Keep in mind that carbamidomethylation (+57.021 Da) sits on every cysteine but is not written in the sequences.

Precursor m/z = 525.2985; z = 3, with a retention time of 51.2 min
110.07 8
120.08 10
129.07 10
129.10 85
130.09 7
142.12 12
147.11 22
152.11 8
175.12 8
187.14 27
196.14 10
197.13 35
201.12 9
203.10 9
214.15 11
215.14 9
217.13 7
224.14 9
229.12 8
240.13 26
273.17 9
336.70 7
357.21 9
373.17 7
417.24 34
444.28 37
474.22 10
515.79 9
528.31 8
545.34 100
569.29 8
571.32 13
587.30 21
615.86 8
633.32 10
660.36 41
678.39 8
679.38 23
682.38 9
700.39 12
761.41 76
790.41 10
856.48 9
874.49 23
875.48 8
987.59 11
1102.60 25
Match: LTEKDLLTDIREK
Assignment confidence: 99%
PTMs: none; Formula: C68H120N18O24; Precursor mass error: +0.9 ppm; Intensity explained: 67%; Backbone bonds with an ion: 9 of 12; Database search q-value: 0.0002; From protein: ATP synthase alpha subunit C-terminal domain-containing protein (DPMN_112918, A0A9D4KHR7); Residues: 39-51; Species: Dreissena polymorpha
Labelled peaks:
147.11 y(1)
545.34 y(4)
273.17 y(4)++
660.36 y(5)
761.41 y(6)
874.49 y(7)
987.59 y(8)
1102.60 y(9)
615.86 y(10)++
215.14 b(2)
587.30 b(5)
700.39 b(6)
129.10 y(1)-H2O
130.09 y(1)-NH3
528.31 y(4)-NH3
856.48 y(7)-H2O
197.13 b(2)-H2O
569.29 b(5)-H2O
682.38 b(6)-H2O
187.14 a(2)
201.12 int. DL-CO
229.12 int. DL
357.21 int. KDL
373.17 int. EKD
474.22 int. TEKD

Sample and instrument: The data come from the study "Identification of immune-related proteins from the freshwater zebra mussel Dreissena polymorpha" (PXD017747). The sample comes from Dreissena polymorpha. Protease used: trypsin. The instrument was Q Exactive HF.